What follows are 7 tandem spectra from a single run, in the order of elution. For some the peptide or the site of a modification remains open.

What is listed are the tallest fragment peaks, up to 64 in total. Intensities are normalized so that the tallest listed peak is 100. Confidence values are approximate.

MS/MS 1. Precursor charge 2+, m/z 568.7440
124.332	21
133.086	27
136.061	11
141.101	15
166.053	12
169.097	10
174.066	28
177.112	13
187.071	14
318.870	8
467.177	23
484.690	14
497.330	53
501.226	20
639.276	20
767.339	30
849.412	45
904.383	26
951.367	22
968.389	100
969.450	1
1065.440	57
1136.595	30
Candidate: no reliable match
Neutral mass: 1135.473 Da

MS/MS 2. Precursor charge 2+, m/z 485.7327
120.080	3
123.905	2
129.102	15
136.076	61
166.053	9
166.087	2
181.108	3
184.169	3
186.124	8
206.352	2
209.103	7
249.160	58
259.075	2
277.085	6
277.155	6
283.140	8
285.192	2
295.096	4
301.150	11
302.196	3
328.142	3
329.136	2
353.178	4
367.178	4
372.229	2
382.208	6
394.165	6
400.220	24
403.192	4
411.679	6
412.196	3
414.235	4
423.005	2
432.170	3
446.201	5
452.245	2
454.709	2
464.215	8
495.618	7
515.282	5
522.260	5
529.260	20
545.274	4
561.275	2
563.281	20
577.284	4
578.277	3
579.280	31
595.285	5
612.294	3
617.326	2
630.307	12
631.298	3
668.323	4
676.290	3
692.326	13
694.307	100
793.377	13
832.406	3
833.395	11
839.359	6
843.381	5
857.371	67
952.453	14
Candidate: IYDGKVEM[+15.9949]
How sure: very strong
Close rivals: none close
Formula: C42H67N9O15S
Bonds covered: 7 of 7
Source protein: DNA-directed RNA polymerase III subunit RPC6 (POLR3F, Q9H1D9)
Neutral mass: 969.451 Da
Annotation:
  136.076 imm Y
  166.053 y1
  186.124 internal GK
  249.160 a2
  277.085 y2-18
  277.155 b2
  285.192 internal GKV
  295.096 y2
  301.150 internal DGK
  394.165 y3
  400.220 internal DGKV
  414.235 internal GKVE
  464.215 internal YDGK
  515.282 y5-64
  522.260 y4
  561.275 y5-18
  579.280 y5
  630.307 y6-64
  694.307 y6
  793.377 y7-64
  839.359 y7-18
  857.371 y7

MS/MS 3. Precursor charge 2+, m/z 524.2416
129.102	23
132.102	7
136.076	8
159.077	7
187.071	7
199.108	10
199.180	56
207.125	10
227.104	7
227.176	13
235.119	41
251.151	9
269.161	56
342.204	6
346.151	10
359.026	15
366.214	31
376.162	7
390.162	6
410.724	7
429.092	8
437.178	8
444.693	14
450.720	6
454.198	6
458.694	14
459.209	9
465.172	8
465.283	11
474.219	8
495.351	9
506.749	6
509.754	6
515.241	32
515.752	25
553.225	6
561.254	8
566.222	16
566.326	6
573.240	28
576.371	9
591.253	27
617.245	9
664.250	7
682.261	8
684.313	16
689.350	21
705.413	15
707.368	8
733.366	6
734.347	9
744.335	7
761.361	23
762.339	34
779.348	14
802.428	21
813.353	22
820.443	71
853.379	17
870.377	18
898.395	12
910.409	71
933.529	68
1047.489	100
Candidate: HPEHPNGIM[+15.9949]
How sure: weak
Close rivals: none close
Neutral mass: 1046.469 Da
Annotation:
  207.125 a2
  235.119 b2
  346.151 b3-18
  376.162 b7-18(2+)
  515.241 p-18(2+)
  684.313 y6
  813.353 y7
  910.409 y8

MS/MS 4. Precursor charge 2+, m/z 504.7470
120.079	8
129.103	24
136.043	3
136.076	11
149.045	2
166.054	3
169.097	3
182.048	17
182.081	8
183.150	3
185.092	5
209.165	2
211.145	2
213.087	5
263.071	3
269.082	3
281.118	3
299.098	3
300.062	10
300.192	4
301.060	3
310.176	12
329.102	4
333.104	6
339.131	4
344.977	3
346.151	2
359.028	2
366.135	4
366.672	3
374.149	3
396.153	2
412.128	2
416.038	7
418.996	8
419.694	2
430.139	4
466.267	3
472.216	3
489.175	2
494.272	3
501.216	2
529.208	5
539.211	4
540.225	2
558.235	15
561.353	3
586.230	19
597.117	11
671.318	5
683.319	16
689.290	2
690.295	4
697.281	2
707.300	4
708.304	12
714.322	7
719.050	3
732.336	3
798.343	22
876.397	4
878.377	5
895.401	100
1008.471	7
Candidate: unassigned
Neutral mass: 1007.479 Da

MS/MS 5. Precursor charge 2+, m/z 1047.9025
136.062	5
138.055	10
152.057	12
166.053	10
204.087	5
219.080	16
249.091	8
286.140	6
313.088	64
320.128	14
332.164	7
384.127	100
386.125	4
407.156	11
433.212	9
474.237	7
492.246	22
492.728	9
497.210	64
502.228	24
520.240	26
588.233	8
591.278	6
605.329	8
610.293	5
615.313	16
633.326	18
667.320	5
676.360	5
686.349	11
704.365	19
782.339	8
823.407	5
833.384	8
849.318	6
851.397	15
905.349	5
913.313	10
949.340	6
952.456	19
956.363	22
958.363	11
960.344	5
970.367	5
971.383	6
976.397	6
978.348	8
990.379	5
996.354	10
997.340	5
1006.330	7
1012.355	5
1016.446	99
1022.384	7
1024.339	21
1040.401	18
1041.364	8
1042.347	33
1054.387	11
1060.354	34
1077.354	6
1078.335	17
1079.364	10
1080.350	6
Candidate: unknown
Neutral mass: 2093.790 Da

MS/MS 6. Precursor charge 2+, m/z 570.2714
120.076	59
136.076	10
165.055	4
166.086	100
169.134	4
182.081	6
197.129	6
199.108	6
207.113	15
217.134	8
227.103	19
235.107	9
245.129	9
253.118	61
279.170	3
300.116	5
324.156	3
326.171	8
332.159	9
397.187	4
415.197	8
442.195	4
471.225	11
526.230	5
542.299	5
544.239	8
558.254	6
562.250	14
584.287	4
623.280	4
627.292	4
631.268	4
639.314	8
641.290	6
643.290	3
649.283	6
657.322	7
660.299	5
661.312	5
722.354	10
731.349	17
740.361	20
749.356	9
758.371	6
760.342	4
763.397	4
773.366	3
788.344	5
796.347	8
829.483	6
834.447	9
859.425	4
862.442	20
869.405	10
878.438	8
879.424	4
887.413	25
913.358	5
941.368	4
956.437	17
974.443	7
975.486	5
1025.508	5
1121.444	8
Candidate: VPEPFSTESF
How sure: strong
Close rivals: none close
Formula: C53H74N10O18
Bonds covered: 6 of 9
Source protein: UDP-N-acetylglucosamine transferase subunit ALG13 (ALG13, Q9NP73)
Neutral mass: 1138.528 Da
Annotation:
  166.086 y1
  169.134 a2
  197.129 b2
  199.108 internal PE-28
  217.134 internal PF-28
  227.103 internal PE
  235.107 y2-18
  245.129 internal PF
  253.118 y2
  324.156 internal PEP
  326.171 b3
  332.159 internal PFS
  471.225 internal PEPF
  558.254 internal PEPFS
  562.250 internal PFSTE
  639.314 b6-18
  649.283 internal PFSTES
  657.322 b6
  740.361 b7-18
  758.371 b7
  796.347 y7-18
  869.405 b8-18
  887.413 b8
  956.437 b9-18
  974.443 b9

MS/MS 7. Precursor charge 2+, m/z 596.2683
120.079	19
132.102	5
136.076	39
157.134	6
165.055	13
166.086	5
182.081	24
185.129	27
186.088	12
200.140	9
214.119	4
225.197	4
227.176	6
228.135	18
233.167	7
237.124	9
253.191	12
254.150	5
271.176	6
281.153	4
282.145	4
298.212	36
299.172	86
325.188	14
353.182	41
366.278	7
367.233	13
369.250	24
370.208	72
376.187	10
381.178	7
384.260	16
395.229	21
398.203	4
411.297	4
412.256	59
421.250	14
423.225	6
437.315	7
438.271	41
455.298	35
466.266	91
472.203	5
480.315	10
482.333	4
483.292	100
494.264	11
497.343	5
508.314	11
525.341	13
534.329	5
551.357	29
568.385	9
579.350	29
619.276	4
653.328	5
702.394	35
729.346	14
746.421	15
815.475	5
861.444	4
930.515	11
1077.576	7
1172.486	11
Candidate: NVEEFYEVY
How sure: moderate
Close rivals: none close
Neutral mass: 1190.522 Da
Annotation:
  120.079 imm F
  136.076 imm Y
  182.081 y1
  214.119 b2
  281.153 y2
  472.203 b4
  619.276 b5

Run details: The sample analysed here came from Homo sapiens. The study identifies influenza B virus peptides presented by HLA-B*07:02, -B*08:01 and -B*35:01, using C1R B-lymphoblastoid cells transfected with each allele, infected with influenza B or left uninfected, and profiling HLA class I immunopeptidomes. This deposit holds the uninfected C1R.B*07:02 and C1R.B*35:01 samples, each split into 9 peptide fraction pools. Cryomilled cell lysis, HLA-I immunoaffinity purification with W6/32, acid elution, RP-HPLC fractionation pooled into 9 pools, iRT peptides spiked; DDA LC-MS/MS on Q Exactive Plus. Sample conditions: strain: C1R.B*35:01; material: B-lymphoblastoid cells; genotype: transfected with HLA-B*35:01; treatment: uninfected; extract: HLA class I peptides immunopurified with W6/32 antibody; fraction: pool 3. Undigested sample; no protease applied.